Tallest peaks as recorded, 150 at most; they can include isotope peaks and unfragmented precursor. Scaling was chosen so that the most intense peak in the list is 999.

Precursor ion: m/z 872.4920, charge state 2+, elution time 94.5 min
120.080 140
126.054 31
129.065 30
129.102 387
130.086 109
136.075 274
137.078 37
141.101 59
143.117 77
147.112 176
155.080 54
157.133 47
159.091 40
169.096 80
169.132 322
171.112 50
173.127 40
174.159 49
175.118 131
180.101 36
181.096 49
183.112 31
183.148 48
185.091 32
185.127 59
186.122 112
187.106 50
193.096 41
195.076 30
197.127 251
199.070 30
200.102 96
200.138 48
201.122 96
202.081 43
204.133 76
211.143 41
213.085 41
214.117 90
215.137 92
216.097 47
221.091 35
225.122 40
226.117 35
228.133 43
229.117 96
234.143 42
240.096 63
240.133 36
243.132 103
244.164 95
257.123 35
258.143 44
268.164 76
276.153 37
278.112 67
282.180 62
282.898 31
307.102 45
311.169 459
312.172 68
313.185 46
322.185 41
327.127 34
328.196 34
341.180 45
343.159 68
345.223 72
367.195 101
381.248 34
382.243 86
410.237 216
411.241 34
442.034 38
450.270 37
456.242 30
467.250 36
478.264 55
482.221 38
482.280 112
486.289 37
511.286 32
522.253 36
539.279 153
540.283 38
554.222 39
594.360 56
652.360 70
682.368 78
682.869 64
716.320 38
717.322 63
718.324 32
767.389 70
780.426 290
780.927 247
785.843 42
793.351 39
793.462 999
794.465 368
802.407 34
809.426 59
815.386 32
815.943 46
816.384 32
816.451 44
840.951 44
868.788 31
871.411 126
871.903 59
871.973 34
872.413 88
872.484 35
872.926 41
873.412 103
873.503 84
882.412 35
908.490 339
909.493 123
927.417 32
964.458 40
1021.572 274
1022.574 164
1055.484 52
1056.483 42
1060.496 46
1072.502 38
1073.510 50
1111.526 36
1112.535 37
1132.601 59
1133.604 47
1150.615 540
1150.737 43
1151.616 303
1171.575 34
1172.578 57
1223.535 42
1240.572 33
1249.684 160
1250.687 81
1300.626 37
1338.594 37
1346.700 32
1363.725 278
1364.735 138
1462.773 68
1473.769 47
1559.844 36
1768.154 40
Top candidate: LAPVNVEIDPTIHGIR
ID confidence: confident
Other possibilities: -
Modified residues: none
Formula: C78H130N22O23
Monoisotopic mass: 1742.9679 Da
Matched intensity: 49%
Backbone bonds with an ion: 12 of 15
Assignments:
y(7): 793.462
y(10): 1150.615
internal PVN: 311.169
y(7) iso1: 794.465
y(8): 908.490
y(10) iso1: 1151.616
y(14)^2+: 780.426
y(12): 1363.725
y(9): 1021.572
y(14)^2+ iso1: 780.927
internal PVNV: 410.237
y(9) iso1: 1022.574
y(11): 1249.684
internal PVNVE: 539.279
y(12) iso1: 1364.735
y(1): 175.118
y(8) iso1: 909.493
y(4): 482.280
y(11) iso1: 1250.687
y(12)^2+: 682.368
internal APV: 268.164
y(3): 345.223
internal PVNVEI: 652.360
internal NVE: 343.159
internal PVN iso1: 312.172
y(12)^2+ iso1: 682.869
b(3): 282.180
b(2): 185.127
b(6): 594.360
b(5)-17: 478.264
a(2): 157.133
y(15)^2+: 815.943
internal VNV: 313.185
y(15)^2+ iso1: 816.451
internal PVNVE iso1: 540.283
y(14): 1559.844
parent^2+: 872.484
b(4): 381.248
internal PVNV iso1: 411.241
y(3)-17: 328.196
y(9)^2+: 511.286
y(12)-17: 1346.700
internal NVEI: 456.242

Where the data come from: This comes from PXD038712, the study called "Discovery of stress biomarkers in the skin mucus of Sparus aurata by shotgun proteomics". This one is from Sparus aurata. Experimental condition: material: skin mucus; treatment: hypoxia. Proteins were cut into peptides with trypsin. Note that the instrument was Q Exactive.